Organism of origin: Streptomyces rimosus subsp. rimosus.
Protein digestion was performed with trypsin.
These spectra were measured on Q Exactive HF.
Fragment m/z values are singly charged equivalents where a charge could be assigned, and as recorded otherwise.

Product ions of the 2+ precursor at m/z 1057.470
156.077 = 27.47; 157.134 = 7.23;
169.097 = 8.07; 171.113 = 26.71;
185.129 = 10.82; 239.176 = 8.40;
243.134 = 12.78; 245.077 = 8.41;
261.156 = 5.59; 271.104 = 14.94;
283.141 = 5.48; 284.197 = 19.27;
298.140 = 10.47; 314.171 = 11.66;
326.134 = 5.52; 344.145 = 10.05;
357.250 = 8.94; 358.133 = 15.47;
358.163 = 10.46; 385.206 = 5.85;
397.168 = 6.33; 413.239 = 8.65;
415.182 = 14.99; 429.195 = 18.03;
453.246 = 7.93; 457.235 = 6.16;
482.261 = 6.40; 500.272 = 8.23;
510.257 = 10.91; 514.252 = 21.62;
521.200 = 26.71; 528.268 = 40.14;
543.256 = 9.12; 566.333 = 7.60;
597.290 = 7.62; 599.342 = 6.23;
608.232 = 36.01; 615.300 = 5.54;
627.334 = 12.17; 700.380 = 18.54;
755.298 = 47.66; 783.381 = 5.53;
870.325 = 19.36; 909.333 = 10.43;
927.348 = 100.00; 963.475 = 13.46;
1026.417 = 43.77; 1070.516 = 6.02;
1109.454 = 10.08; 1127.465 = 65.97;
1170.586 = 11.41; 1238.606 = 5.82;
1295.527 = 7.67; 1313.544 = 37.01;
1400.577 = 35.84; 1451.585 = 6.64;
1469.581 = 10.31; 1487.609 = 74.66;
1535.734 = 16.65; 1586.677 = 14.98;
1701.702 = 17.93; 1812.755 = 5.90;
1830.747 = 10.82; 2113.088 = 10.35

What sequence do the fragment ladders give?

Precursor: m/z 1057.470; charge: 2+; neutral mass: 2112.925 Da.

Beginning at water plus a proton (19.018), read the y ions from the C-terminus:
y1 156.077: +137.059 = H
y2 271.104: +115.027 = D
y3 358.133: +87.029 = S
y4 521.200: +163.067 = Y
y5 608.232: +87.032 = S
y6 755.298: +147.066 = F
y7 870.325: +115.027 = D
y8 927.348: +57.023 = G
y9 1026.417: +99.069 = V
y10 1127.465: +101.048 = T
y11 1313.544: +186.079 = W
y12 1400.577: +87.033 = S
y13 1487.609: +87.032 = S
y14 1586.677: +99.068 = V
y15 1701.702: +115.025 = D
y16 1830.747: +129.045 = E
The gap from the last y ion to the whole peptide (MH+) is 283.19, which corresponds to an open gap

Stepping through the b ions from the N-terminus, beginning from a proton (1.007):
b2 171.113: +170.106 = a mass that would fit A + V, or G + L/I
b3 284.197: +113.084 = L/I
b4 413.239: +129.042 = E
b5 528.268: +115.029 = D
b6 627.334: +99.066 = V

So far the sequence reads (170.106 Da)LEDVSSWTVGDFSYSDH, with masses in place of the unread parts. Mass does not tell L from I, so L stands for either.

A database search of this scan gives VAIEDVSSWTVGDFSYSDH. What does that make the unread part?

- VA: calculated 170.106, observed 170.106
Calculated mass 2112.928 Da; observed 2112.925 Da.

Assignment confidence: 99%
Fragment annotation: 156.077 is y1, 157.134 is AI-CO internal, 171.113 is b2, 185.129 is AI internal, 243.134 is IE internal, 245.077 is ED internal, 271.104 is y2, 284.197 is b3, 314.171 is AIE internal, 326.134 is EDV-H2O internal, 344.145 is EDV internal, 358.133 is y3, 358.163 is IED internal, 413.239 is b4, 429.195 is AIED internal, 500.272 is a5, 510.257 is b5-H2O, 521.200 is y4, 528.268 is b5, 599.342 is a6, 608.232 is y5, 627.334 is b6, 755.298 is y6, 870.325 is y7, 909.333 is y8-H2O, 927.348 is y8, 1026.417 is y9, 1070.516 is b10-H2O, 1109.454 is y10-H2O, 1127.465 is y10, 1295.527 is y11-H2O, 1313.544 is y11, 1400.577 is y12, 1487.609 is y13, 1586.677 is y14, 1701.702 is y15, 1830.747 is y16